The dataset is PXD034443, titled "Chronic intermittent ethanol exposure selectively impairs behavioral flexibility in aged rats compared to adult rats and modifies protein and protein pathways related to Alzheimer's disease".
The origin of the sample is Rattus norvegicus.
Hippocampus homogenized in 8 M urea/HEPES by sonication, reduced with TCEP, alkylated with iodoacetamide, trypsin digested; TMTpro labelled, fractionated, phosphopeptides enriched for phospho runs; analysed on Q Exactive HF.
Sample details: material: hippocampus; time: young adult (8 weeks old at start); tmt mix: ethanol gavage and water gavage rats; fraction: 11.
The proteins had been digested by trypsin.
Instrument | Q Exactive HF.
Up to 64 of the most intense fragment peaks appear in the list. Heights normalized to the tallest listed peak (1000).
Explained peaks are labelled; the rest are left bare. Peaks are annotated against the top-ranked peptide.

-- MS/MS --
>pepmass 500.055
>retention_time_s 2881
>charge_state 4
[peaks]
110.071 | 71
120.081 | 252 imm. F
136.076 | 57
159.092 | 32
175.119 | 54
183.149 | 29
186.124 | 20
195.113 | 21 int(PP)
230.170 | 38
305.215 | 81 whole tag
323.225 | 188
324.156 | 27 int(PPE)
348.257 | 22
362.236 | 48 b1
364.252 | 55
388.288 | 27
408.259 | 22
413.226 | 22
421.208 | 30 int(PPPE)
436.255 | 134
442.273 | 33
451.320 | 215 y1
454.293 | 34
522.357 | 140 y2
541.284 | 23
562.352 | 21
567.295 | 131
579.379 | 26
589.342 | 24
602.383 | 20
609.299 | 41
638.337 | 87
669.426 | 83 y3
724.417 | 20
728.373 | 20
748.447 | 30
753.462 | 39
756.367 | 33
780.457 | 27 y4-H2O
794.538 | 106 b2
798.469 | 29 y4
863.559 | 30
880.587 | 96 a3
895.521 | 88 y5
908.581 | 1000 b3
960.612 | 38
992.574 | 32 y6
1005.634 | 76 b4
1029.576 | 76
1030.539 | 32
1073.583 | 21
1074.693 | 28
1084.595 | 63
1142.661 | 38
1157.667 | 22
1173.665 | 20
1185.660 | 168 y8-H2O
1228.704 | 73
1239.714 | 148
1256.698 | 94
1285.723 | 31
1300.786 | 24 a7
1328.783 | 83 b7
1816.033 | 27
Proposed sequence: (+304.21)-GK(+304.21)NPPPEFAK(+304.21), 99%
Molecular formula: C74[13C]21H152N16[15N]6O23 | Calculated mass: 1996.1927 Da | Intensity explained: 56% | Backbone bonds with an ion: 9 of 9 | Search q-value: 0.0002 | Neutral mass: 1996.191 Da